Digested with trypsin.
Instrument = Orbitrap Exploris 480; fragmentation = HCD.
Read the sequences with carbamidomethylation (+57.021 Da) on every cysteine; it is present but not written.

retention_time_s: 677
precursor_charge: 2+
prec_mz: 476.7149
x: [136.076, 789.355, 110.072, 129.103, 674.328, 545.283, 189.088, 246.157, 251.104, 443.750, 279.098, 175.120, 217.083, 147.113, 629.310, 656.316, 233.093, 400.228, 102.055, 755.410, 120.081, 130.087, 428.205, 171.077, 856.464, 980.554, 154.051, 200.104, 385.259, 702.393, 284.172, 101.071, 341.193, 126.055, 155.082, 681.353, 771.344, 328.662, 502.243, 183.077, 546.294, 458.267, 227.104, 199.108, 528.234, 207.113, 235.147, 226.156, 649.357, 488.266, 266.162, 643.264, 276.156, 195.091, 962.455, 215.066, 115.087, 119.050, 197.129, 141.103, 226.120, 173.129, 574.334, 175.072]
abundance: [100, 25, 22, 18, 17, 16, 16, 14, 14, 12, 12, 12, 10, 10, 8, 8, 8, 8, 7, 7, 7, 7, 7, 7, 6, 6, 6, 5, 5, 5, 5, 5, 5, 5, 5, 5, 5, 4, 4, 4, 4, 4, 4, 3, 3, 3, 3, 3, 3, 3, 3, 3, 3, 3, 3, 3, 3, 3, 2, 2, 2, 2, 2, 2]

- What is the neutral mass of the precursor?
  The value is 951.415 Da, the product of (m/z − 1.00728) and 2.

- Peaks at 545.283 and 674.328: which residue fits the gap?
  The spacing comes out at 129.045. That corresponds to glutamate (E), residue mass 129.043.

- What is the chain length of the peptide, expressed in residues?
  8 residues in total.

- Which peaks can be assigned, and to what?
  m/z 147.11: y1 +K
m/z 284.17: y2 +H
m/z 341.19: y3 +G
m/z 488.27: y4 +F
m/z 545.28: y5 +G
m/z 674.33: y6 +E
m/z 789.36: y7 +D
m/z 279.10: b2 +YD
m/z 129.10: y1-H2O
m/z 130.09: y1-NH3
m/z 266.16: y2-H2O
m/z 656.32: y6-H2O
m/z 328.66: y6-H2O^2
m/z 771.34: y7-H2O
m/z 251.10: a2
m/z 102.06: imm E
m/z 110.07: imm H
m/z 120.08: imm F
m/z 136.08: imm Y

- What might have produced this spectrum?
  YDEGFGHK, firm